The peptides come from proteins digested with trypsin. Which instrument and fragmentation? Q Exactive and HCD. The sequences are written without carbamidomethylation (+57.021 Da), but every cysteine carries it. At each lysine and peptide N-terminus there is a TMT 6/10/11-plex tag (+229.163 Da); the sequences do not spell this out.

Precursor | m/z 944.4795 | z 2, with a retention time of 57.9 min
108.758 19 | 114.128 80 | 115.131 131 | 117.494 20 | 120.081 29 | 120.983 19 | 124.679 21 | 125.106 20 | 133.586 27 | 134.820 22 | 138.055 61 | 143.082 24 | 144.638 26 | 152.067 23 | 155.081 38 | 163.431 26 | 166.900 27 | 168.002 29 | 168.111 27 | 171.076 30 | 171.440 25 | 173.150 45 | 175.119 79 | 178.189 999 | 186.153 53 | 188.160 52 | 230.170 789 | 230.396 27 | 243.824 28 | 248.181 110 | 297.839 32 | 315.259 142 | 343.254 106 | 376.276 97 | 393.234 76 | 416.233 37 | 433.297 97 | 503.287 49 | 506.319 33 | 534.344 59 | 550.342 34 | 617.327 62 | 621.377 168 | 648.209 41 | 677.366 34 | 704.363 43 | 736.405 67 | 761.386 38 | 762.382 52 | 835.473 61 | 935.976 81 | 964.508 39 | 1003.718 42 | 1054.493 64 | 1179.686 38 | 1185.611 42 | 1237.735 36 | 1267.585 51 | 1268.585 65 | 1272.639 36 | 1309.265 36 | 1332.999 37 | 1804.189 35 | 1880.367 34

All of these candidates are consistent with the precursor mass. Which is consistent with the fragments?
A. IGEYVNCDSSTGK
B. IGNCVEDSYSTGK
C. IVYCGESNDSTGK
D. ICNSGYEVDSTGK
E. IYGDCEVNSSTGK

Candidate D. Matched ions (b and y): 6 for A, 6 for B, 7 for C, 13 for D and 7 for E.

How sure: confident
Assigned peaks:
cleaved tag 230.17
a1 315.26
b1 343.25
y1 376.28
y2 433.30
b2 503.29
y3 534.34
b3 617.33
y4 621.38
b4 704.36
y5 736.41
b5 761.39
y6 835.47
y7 964.51
b9 1267.59
b9 M+1 1268.59